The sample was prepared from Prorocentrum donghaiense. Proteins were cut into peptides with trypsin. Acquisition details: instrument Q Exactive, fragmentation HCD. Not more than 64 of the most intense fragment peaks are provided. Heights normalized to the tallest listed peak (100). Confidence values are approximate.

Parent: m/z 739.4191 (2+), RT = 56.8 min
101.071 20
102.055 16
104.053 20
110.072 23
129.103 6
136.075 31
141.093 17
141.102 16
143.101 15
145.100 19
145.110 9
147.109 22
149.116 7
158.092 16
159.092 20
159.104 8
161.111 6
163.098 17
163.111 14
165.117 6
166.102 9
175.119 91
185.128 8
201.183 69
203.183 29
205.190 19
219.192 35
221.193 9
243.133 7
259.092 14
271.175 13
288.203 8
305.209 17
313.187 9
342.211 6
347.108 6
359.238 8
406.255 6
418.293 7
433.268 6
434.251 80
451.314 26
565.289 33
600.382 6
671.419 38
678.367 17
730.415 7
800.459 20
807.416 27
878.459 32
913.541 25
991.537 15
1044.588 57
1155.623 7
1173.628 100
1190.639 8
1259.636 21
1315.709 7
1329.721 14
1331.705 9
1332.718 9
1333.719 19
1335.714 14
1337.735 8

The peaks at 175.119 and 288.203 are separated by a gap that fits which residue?
Difference 113.084, in line with leucine or isoleucine (L/I) (residue mass 113.084).

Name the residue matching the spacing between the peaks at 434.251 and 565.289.
The residue mass of methionine (M) is 131.040, which matches the gap of 131.038.

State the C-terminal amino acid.
R, arginine.

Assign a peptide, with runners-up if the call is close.
[+304.2054]-EMLEAIQALR
Confidence in the match: confident

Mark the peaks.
[(175.119, "y1"), (288.203, "y2"), (359.238, "y3"), (600.382, "y5"), (671.419, "y6"), (800.459, "y7"), (913.541, "y8"), (1044.588, "y9"), (434.251, "b1"), (565.289, "b2"), (678.367, "b3"), (807.416, "b4"), (878.459, "b5"), (991.537, "b6"), (1190.639, "b8"), (158.092, "y1-NH3"), (271.175, "y2-NH3"), (342.211, "y3-NH3"), (1173.628, "b8-NH3"), (406.255, "a1"), (730.415, "precursor-H2O²⁺"), (185.128, "internal-AI"), (243.133, "internal-LE"), (313.187, "internal-AIQ"), (101.071, "Q immonium"), (102.055, "E immonium"), (104.053, "M immonium"), (305.209, "intact tag")]

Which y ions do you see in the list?
y1, y2, y3, y5, y6, y7, y8 and y9.

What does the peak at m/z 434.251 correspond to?
The peak at m/z 434.251 belongs to b1, i.e. the first residue (E), charge 1+.

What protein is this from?
Uncharacterized protein (PCOR1329_LOCUS43130, A0ABN9TWZ5, Prorocentrum cordatum), residues 85 to 94 (shared; other genes: 2).

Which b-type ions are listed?
b1, b2, b3, b4, b5, b6 and b8.